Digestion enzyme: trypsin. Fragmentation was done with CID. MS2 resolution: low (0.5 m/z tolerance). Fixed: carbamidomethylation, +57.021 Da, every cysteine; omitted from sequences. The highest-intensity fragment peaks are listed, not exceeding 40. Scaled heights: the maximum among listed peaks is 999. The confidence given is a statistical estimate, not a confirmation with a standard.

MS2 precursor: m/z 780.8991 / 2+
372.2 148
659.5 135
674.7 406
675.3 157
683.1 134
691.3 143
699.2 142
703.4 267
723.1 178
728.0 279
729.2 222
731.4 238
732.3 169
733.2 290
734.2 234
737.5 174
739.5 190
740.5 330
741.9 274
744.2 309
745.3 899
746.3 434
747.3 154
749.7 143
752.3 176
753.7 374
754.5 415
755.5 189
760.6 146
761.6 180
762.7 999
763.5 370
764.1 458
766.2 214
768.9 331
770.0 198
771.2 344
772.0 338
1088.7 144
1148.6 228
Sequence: EGIISQMVETTPQK, probable
PTMs: none
Theoretical neutral mass: 1559.7865 Da
Precursor mass error: -1.8 ppm
Cleavages seen: 4 of 13
Annotated peaks:
372.2 148 y3
659.5 135 ?
674.7 406 ?
675.3 157 ?
683.1 134 ?
691.3 143 ?
699.2 142 ?
703.4 267 y6
723.1 178 ?
728.0 279 ?
729.2 222 ?
731.4 238 a7
732.3 169 ?
733.2 290 ?
734.2 234 ?
737.5 174 ?
739.5 190 ?
740.5 330 ?
741.9 274 ?
744.2 309 ?
745.3 899 ?
746.3 434 ?
747.3 154 ?
749.7 143 ?
752.3 176 ?
753.7 374 ?
754.5 415 ?
755.5 189 ?
760.6 146 ?
761.6 180 ?
762.7 999 ?
763.5 370 ?
764.1 458 ?
766.2 214 ?
768.9 331 ?
770.0 198 ?
771.2 344 ?
772.0 338 ?
1088.7 144 b10
1148.6 228 y10